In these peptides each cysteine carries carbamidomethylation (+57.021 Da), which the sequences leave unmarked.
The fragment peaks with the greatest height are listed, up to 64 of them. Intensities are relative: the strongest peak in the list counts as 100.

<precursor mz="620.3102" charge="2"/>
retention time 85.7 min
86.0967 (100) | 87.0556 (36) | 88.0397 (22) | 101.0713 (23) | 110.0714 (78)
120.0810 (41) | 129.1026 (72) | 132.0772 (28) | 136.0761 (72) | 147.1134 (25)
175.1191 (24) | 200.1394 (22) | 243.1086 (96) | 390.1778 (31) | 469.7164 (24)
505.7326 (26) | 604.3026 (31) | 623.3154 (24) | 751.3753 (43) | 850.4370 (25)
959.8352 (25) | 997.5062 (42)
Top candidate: NQFVFGSSTPR [secure]
Molecular formula: C55H82N16O17; Calculated monoisotopic mass: 1238.6044 Da; Precursor error: +1.2 ppm; Share of listed intensity explained: 43%; Backbone bonds with an ion: 5 of 10; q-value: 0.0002; Source protein: Uncharacterized protein R10E11.5 (R10E11.5, P34549); Location: 75-85; Neutral mass: 1238.606 Da; Residues whose order the peaks leave open: N1-Q2, G6-P10
Peak labels:
175.1191 y1
604.3026 y6
751.3753 y7
850.4370 y8
997.5062 y9
243.1086 b2
390.1778 b3
87.0556 a1
101.0713 imm Q
120.0810 imm F

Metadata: Species of origin: Caenorhabditis elegans. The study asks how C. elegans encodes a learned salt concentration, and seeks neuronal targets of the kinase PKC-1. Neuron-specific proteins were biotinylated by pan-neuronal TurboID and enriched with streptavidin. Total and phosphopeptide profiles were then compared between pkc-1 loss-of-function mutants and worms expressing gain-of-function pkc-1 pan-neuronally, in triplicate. Recorded for this sample: material: whole animals, neuronal proteins labelled by TurboID; genotype: pan-neuronal pkc-1(A160E) gain of function; pan-neuronal TurboID; time: young adult; extract: streptavidin-enriched proteins, total peptides. The peptides result from digestion with trypsin. Which instrument and fragmentation? Q Exactive HF and HCD.